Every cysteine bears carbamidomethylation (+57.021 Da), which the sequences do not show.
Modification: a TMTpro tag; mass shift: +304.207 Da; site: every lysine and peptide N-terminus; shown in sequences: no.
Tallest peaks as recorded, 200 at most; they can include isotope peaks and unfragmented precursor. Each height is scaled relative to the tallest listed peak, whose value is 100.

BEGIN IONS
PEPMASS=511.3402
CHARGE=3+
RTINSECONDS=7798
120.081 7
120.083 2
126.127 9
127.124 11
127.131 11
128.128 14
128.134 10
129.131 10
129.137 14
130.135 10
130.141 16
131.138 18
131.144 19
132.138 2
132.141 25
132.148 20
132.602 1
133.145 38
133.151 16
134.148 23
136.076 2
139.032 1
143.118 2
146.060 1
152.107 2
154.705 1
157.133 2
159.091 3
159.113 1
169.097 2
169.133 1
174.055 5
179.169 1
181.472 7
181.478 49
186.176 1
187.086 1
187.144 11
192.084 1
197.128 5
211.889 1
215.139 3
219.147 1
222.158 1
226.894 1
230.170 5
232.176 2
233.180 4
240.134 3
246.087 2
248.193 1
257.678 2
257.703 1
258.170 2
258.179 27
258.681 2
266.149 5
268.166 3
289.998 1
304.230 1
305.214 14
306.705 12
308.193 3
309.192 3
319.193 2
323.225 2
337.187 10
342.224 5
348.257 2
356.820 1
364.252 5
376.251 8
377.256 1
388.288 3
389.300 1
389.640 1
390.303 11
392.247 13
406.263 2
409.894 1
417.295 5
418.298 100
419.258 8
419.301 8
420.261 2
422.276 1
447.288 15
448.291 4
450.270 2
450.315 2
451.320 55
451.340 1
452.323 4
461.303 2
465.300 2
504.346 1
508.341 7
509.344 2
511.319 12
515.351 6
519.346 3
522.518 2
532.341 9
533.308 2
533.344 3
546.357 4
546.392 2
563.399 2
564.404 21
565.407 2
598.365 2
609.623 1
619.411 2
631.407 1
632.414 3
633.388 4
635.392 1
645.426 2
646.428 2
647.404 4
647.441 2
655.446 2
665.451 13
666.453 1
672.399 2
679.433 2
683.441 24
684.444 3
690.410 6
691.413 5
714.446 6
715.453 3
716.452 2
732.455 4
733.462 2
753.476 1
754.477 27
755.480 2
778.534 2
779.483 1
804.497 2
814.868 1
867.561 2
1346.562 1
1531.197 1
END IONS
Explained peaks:
* 451.320 = y1
* 564.404 = y2
* 665.451 = y3
* 778.534 = y4
* 418.298 = b1
* 515.351 = b2
* 683.441 = b4
* 754.477 = b5
* 867.561 = b6
* 546.392 = y2-H2O
* 647.441 = y3-H2O
* 390.303 = a1
* 655.446 = a4
* 169.097 = int. PA
* 187.144 = int. LT-CO
* 197.128 = int. LT-H2O
* 215.139 = int. LT
* 240.134 = int. PAA
* 266.149 = int. PPA
* 337.187 = int. PPAA
* 450.270 = int. PPAAL
* 305.214 = cleaved tag
* 126.127 = tag reporter
* 127.124 = tag reporter
* 127.131 = tag reporter
* 128.128 = tag reporter
* 128.134 = tag reporter
* 129.131 = tag reporter
* 129.137 = tag reporter
* 130.135 = tag reporter
* 130.141 = tag reporter
* 131.138 = tag reporter
* 131.144 = tag reporter
* 132.138 = tag reporter
* 132.141 = tag reporter
* 132.148 = tag reporter
* 133.145 = tag reporter
* 133.151 = tag reporter
* 134.148 = tag reporter
* 419.301 = b1 isotope
* 452.323 = y1 isotope
* 565.407 = y2 isotope
* 666.453 = y3 isotope
* 684.444 = b4 isotope
* 755.480 = b5 isotope
Top candidate: LPPAALTLK
Reliability: 99%
Alternatives: -
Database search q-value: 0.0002; Protein's organism: Mus musculus; Precursor neutral mass: 1530.999 Da

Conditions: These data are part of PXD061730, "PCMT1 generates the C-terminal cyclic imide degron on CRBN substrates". The study's record names Homo sapiens and Mus musculus. Experimental condition: run type: fraction series; material: hippocampus; tmt channels: wild type and Crbn knockout mice (4 each); fraction: 10. Proteins were digested with trypsin. The mass spectrometer used was Orbitrap Eclipse, with HCD as the fragmentation method.